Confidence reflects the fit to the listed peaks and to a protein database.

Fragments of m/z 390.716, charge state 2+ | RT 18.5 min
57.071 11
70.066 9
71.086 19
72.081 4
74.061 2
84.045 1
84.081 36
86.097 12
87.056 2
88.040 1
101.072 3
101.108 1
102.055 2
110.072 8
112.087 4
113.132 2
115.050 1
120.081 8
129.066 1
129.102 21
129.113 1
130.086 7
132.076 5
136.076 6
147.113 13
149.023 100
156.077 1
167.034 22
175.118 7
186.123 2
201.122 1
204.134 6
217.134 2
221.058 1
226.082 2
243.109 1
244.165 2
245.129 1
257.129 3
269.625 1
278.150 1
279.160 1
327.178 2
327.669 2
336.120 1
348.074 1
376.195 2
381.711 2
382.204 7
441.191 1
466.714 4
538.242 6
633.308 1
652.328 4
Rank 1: KGDYLGK
Conf.: almost certain, 98%
Molecular formula: C35H57N9O11 | Calculated mass: 779.4178 Da | Matched intensity: 32% | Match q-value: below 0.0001 | Protein: CTP synthase 1 (CTPS1, P17812) | Location: 103-109 | Protein's organism: Homo sapiens | Measured neutral mass: 779.417 Da | Order taken from the database: D3-L5
Fragment matches: 147.113 -> y1, 204.134 -> y2, 652.328 -> y6, 186.123 -> b2, 129.102 -> y1-H2O, 130.086 -> y1-NH3, 101.108 -> a1, 381.711 -> parent-H2O²⁺, 382.204 -> parent-NH3²⁺, 84.081 -> immonium K-NH3, 86.097 -> immonium L/I, 88.040 -> immonium D, 136.076 -> immonium Y

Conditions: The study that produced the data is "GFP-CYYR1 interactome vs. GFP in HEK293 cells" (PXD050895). This sample is of Homo sapiens origin. The sample: strain: HEK293; material: cell lysate; extract: GFP-Trap affinity pull-down. Digestion: trypsin. MS2 spectra: HCD, acquired on Q Exactive HF-X.